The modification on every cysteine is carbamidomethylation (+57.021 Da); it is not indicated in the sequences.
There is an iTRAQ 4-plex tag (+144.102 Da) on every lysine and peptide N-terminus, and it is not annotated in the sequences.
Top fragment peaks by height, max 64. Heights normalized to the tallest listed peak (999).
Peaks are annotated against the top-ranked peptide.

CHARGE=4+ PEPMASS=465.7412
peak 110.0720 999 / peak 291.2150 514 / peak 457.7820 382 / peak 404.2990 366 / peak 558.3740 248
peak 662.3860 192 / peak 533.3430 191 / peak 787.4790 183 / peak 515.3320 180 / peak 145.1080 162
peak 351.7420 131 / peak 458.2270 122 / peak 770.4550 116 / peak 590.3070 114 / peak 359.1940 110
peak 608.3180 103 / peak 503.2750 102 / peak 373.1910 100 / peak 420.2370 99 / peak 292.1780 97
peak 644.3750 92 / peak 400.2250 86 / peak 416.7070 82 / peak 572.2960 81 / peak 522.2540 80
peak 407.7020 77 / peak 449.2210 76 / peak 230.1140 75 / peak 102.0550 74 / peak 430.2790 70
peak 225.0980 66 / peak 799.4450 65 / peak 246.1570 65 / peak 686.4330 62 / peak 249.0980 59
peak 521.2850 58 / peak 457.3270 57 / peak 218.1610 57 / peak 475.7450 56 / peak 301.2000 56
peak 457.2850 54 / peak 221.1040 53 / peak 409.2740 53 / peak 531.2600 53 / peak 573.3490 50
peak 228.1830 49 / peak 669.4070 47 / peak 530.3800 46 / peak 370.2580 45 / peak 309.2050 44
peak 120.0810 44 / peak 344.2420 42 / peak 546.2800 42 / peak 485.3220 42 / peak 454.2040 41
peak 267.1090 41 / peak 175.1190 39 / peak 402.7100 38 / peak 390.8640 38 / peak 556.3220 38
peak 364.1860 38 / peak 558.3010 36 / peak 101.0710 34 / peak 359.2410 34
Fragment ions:
101.0710	imm. Q
102.0550	imm. E
110.0720	imm. H
120.0810	imm. F
145.1080	whole tag
225.0980	internal SH
230.1140	internal QT
249.0980	internal HE-H2O
267.1090	internal HE
291.2150	y1
292.1780	b1
364.1860	b5-H2O(2+)
373.1910	b5(2+)
400.2250	y5(2+)
404.2990	y2
407.7020	b6-H2O(2+)
416.7070	b6(2+)
420.2370	b2
454.2040	internal QTSH
458.2270	b7-H2O(2+)
503.2750	b3-H2O
515.3320	y3-H2O
521.2850	b3
522.2540	b8-H2O(2+)
531.2600	b8(2+)
533.3430	y3
558.3010	y8(2+)
590.3070	b4-H2O
608.3180	b4
644.3750	y4-H2O
662.3860	y4
799.4450	y5
Sequences that fit:
1) FQTSHSTQHEELK | 0.99
Elemental formula: C75[13C]6H126N22[15N]2O26
Error: -3.2 ppm
Bonds covered: 11 of 12
Residues whose order the peaks leave open: T7-Q8

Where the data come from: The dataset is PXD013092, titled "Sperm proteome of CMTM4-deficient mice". The sample comes from Mus musculus. Sample details: material: sperm; itraq mix: Cmtm4 knockout and wild type. The protein sample was treated with trypsin for digestion. The instrument in this experiment was Q Exactive.